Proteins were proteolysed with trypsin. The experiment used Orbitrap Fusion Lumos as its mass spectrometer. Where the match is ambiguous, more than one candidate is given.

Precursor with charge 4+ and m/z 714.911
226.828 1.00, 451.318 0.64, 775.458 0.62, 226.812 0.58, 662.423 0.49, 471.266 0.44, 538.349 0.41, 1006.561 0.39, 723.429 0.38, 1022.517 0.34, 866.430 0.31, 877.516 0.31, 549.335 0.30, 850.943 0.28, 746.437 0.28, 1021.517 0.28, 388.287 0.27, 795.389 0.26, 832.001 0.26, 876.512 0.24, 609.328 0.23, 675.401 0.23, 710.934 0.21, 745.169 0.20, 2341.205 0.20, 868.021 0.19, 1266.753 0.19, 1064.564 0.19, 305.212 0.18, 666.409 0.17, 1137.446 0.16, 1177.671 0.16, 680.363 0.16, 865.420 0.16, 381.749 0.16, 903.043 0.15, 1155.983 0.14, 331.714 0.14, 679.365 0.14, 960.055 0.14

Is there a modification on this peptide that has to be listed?
Yes. To be listed: a TMTpro tag on the N-terminus, a TMTpro tag on K7 and a TMTpro tag on K18.

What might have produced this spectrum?
(+304.21)-QLEALEK(+304.21)EIAANSQGQSK(+304.21)
Confidence: near certain
Not ruled out: none found

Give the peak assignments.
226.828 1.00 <?>, 451.318 0.64 <y1>, 775.458 0.62 <b8++>, 226.812 0.58 <?>, 662.423 0.49 <?>, 471.266 0.44 <?>, 538.349 0.41 <y2>, 1006.561 0.39 <?>, 723.429 0.38 <y4>, 1022.517 0.34 <?>, 866.430 0.31 <?>, 877.516 0.31 <?>, 549.335 0.30 <?>, 850.943 0.28 <?>, 746.437 0.28 <b4>, 1021.517 0.28 <?>, 388.287 0.27 <?>, 795.389 0.26 <?>, 832.001 0.26 <b9++>, 876.512 0.24 <?>, 609.328 0.23 <?>, 675.401 0.23 <b3>, 710.934 0.21 <b7++>, 745.169 0.20 <?>, 2341.205 0.20 <?>, 868.021 0.19 <?>, 1266.753 0.19 <?>, 1064.564 0.19 <?>, 305.212 0.18 <tag ion>, 666.409 0.17 <y3>, 1137.446 0.16 <?>, 1177.671 0.16 <?>, 680.363 0.16 <?>, 865.420 0.16 <?>, 381.749 0.16 <?>, 903.043 0.15 <b11++>, 1155.983 0.14 <?>, 331.714 0.14 <?>, 679.365 0.14 <?>, 960.055 0.14 <b12++>

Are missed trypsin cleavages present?
1, on the C-terminal side of K7.

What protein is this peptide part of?
Uncharacterized protein (Bd1789, Q6MM55), residues 141 to 158.